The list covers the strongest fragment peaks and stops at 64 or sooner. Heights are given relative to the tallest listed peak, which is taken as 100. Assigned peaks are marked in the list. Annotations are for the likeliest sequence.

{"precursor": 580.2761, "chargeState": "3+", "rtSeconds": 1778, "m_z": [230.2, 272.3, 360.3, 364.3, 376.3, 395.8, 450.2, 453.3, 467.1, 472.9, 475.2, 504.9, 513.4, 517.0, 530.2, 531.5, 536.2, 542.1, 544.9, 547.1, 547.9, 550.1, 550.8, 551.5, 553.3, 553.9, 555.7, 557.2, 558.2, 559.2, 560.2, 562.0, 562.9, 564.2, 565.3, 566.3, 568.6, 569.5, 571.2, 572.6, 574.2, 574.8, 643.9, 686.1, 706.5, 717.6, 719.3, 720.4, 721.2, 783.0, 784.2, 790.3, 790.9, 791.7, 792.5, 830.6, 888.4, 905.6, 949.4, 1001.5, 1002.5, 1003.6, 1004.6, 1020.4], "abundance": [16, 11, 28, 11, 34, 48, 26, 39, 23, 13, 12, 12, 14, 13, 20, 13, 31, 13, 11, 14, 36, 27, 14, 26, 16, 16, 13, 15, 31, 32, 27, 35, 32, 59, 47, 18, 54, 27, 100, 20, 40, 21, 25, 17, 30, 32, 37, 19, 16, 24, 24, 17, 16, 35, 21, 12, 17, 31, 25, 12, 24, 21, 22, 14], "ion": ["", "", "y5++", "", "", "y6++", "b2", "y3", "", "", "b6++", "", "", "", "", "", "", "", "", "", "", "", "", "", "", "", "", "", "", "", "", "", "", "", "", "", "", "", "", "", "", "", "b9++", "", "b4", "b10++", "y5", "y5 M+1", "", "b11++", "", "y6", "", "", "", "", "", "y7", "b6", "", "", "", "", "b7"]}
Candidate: (+229.16)-GYQQQDAHEFMR [secure]
Molecular formula: C72[13C]4H112N21[15N]O23S
Monoisotopic mass: 1737.8096 Da
Error: -1.8 ppm
Cleavages seen: 8 of 11
Species: Mus musculus
Precursor neutral mass: 1737.806 Da

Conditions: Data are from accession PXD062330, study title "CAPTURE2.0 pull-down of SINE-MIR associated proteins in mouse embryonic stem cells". The sample comes from Mus musculus. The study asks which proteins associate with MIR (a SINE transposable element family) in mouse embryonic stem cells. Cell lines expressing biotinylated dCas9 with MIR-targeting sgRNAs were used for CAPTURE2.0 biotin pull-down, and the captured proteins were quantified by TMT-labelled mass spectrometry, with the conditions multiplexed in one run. Conditions of this sample: strain: embryonic stem cells; material: cells; extract: CAPTURE2.0 biotin pull-down (biotinylated dCas9 with MIR-targeting sgRNAs). Peptides were generated by digestion with trypsin. Recorded with CID fragmentation (instrument: Orbitrap Eclipse). Low-resolution MS/MS; allow 0.5 m/z on fragment masses.